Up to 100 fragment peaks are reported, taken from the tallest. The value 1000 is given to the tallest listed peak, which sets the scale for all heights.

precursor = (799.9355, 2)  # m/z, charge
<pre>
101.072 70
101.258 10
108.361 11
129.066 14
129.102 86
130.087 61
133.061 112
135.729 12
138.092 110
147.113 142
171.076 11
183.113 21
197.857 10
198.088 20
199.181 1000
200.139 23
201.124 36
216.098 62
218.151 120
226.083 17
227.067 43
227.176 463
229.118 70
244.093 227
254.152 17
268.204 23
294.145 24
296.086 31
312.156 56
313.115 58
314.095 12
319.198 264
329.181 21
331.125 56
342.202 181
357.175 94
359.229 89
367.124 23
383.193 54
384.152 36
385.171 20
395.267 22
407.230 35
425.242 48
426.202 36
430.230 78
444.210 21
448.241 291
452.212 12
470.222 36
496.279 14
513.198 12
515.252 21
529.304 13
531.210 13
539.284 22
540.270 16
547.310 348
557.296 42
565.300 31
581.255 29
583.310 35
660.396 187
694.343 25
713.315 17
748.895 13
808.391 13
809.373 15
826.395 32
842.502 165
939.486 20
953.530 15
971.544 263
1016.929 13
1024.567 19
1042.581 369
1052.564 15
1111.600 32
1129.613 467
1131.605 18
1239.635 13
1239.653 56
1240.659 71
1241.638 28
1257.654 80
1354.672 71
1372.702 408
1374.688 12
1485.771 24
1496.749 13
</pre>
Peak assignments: 129.102 (y_1-H2O+); 130.087 (y_1-NH3+); 147.113 (y_1+); 199.181 (a_2+); 227.176 (b_2+); 294.145 (y_2+); 1241.638 (y_10+); 1354.672 (y_11-H2O+); 1372.702 (y_11+); 1485.771 (y_12+)
Possible sequences:
  LIMTKEKLNSFM[Oxidation]K [probable]
Mods: oxidation on M12
Formula: C71H123N17O20S2
Monoisotopic mass: 1597.8572 Da
Mass error: -0.5 ppm
Protein: DNA methylase or (And) helicase (pBS72_0720, A0A1J0AKU2)
Taxon: Bacillus subtilis
Stretches of unproven order: T4-F11

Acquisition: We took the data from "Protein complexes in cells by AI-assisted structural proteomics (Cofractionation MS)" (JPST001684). Organism(s): Bacillus subtilis subsp. subtilis str. 168. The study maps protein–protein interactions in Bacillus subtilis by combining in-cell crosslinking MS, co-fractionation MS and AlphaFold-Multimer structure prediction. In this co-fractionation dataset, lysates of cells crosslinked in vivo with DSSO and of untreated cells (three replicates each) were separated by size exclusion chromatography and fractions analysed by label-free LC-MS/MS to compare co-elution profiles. Sample conditions: strain: 168. Digestion was done with trypsin. Spectra from Q Exactive.